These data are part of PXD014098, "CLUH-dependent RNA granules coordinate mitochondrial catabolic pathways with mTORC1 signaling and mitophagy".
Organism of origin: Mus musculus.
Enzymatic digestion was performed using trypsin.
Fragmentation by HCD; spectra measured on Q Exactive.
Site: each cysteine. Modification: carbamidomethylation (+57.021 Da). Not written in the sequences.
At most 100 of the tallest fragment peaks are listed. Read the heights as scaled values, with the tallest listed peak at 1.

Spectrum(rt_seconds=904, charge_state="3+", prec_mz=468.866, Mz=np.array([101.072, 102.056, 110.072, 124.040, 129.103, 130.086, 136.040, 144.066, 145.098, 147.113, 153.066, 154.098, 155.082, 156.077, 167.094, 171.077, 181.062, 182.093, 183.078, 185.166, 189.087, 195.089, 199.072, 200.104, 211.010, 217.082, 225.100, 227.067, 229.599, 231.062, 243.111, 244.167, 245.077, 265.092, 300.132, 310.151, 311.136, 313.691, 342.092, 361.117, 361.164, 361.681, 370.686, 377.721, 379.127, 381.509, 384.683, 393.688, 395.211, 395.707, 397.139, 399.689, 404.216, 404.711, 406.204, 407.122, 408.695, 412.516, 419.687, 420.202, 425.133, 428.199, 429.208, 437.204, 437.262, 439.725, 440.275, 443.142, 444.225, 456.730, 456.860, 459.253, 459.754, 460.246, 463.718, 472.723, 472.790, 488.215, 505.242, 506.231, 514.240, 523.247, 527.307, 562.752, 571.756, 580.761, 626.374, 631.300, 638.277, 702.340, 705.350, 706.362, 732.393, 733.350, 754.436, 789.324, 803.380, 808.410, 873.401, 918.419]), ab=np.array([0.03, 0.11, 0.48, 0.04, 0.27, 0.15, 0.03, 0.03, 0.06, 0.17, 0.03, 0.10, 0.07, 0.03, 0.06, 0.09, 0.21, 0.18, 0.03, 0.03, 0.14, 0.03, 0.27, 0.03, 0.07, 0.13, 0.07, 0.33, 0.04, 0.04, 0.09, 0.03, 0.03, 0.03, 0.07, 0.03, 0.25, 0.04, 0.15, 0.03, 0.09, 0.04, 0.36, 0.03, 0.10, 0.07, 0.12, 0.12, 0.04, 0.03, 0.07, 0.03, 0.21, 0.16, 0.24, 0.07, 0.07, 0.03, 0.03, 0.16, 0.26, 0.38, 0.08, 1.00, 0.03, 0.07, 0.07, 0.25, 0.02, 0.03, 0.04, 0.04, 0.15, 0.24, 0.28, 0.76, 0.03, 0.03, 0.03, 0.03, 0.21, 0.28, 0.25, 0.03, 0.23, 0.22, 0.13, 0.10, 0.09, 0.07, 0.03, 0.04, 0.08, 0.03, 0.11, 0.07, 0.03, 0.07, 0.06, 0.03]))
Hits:
- EDDTAGTRMQGHS [0.99]
Mods: none
Backbone bonds with an ion: 8 of 12
Protein: Dihydropyrimidinase (Dpys, Q9EQF5)
Species: Mus musculus
Identified fragments:
- y2, 243.11
- y3, 300.13
- y7(2+), 408.70
- y8, 873.40
- y8(2+), 437.20
- y9(2+), 472.72
- y10(2+), 523.25
- y11(2+), 580.76
- y12(2+), 638.28
- b2, 245.08
- y2-18, 225.10
- y7-18(2+), 399.69
- y8-18(2+), 428.20
- y9-18(2+), 463.72
- y10-18(2+), 514.24
- y11-18(2+), 571.76
- b2-18, 227.07
- b3-18, 342.09
- b4-18, 443.14
- a1, 102.06
- a2, 217.08
- internal GH-28, 167.09
- internal GH, 195.09
- internal DD, 231.06
- Q immonium, 101.07
- H immonium, 110.07